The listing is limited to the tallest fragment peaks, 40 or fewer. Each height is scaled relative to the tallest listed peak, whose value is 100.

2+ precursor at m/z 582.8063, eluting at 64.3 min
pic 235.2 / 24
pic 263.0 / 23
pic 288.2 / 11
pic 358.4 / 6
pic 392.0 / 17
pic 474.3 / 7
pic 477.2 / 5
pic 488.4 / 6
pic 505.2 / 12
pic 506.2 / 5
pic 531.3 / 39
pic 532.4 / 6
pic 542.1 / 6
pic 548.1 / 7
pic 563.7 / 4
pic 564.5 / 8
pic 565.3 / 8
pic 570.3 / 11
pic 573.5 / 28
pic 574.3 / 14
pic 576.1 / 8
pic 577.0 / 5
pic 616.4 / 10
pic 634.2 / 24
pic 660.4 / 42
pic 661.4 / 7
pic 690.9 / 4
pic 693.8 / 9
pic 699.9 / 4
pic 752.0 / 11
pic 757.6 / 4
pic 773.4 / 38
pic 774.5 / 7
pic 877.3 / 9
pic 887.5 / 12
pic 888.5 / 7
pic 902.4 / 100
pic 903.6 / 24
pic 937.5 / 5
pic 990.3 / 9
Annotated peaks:
y_2	288.2
y_3	474.3
y_4	531.3
y_5	660.4
y_6	773.4
y_7	902.4
b_2	263.0
b_3	392.0
b_4	505.2
b_5	634.2
b_7	877.3
b_8	990.3
a_2	235.2
a_4	477.2
b_4 iso1	506.2
y_4 iso1	532.4
y_5 iso1	661.4
y_6 iso1	774.5
y_7 iso1	903.6
Candidate peptides:
1) YVEIEGWLR - very strong, 99%
Molecular formula: C55H81N13O15; Precursor mass error: +0.5 ppm; Share of listed intensity explained: 70%; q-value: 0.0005; Protein match: Metal-dependent carboxypeptidase (SAMN02745229_03509, A0A1M6DD44); Observed mass: 1163.598 Da; Residues the ladder does not order: Y1-V2

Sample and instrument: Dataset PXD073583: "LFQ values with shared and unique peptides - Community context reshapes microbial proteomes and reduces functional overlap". Sample details: medium: YCFA medium. Proteolytic enzyme: trypsin. Peptide fragmentation: CID. Fragments were measured at unit resolution, so match them within 0.5 m/z.